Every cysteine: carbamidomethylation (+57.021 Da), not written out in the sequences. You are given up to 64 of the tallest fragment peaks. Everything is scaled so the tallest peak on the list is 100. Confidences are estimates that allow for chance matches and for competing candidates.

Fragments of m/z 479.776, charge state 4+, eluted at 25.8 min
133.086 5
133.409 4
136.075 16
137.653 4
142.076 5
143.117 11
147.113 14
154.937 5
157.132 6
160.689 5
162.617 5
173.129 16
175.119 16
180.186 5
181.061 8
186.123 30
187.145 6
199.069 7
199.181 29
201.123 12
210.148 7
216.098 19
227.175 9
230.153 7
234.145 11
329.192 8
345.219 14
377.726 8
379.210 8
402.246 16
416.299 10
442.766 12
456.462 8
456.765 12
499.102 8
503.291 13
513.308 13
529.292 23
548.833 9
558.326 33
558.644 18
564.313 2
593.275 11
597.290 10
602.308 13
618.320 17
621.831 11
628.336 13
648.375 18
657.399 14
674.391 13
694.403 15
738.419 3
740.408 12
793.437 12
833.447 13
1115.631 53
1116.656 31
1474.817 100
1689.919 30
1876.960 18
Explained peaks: 147.113 (y1), 234.145 (y2), 1115.631 (y10), 558.326 (y10++), 694.403 (y13++), 1474.817 (y14), 1689.919 (y16), 227.175 (b2), 529.292 (b5), 793.437 (y15-NH3++), 833.447 (b16-NH3++), 199.181 (a2)
What it could be:
#1 ILSQSSGKPVSLRETVSK [0.90]
Calculated mass: 1915.0738 Da
Bond coverage: 6 of 17
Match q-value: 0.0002
Observed mass: 1915.075 Da
Residues whose order the peaks leave open: S3-Q4, S6-K8, P9-V16

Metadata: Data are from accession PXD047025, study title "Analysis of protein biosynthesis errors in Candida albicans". Organism: Candida albicans. Sample details: strain: T0; genotype: wild type; material: cells; medium: YPD; time: exponential phase (OD 1.0-1.5). Proteins were digested with trypsin. Run on Q Exactive.